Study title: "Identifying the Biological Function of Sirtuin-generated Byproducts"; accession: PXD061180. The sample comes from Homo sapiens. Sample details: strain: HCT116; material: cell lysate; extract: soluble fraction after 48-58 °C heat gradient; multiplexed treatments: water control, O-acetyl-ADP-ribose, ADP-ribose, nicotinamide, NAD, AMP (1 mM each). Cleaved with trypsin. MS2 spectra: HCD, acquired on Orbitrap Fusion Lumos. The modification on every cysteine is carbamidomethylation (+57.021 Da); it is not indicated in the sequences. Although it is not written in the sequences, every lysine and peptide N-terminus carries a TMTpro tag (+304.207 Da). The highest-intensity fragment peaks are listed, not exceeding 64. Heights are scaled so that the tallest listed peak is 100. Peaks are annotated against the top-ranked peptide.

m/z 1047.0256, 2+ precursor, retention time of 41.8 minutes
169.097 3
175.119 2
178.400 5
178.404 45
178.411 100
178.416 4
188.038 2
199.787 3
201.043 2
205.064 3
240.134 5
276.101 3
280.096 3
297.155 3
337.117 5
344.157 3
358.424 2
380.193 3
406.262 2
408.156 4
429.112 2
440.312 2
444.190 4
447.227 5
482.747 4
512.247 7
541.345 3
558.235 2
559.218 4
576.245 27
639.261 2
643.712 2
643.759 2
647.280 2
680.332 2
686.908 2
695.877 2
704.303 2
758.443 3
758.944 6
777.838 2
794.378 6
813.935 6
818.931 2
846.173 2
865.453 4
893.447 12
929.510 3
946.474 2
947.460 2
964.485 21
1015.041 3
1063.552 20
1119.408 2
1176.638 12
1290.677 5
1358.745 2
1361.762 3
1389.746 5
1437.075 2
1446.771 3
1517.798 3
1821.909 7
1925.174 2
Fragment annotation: y2 (280.10), y3 (337.12), y4 (408.16), y6 (576.25), y7 (647.28), y8 (704.30), b1 (406.26), b3 (680.33), b4 (794.38), b5 (893.45), b6 (964.49), b7 (1063.55), b8 (1176.64), b9 (1290.68), b10 (1389.75), b11 (1446.77), b12 (1517.80), y4-CH4SO (344.16), y6-CH4SO (512.25), y6-NH3 (559.22), b6-H2O (946.47), b6-NH3 (947.46), a5 (865.45), internal APA (240.13), internal AGM[Oxidation] (276.10), internal GAPA (297.16), internal PAAGM[Oxidation] (444.19)
Rank 1: TNCNVAVINVGAPAAGM[Oxidation]N
Estimated probability: 99%
Modifications: oxidation on M17
Molecular formula: C80[13C]7H146N24[15N]2O29S2
Bond coverage: 14 of 17
Protein match: ATP-dependent 6-phosphofructokinase, platelet type (PFKP, Q01813)
Protein positions: 409-426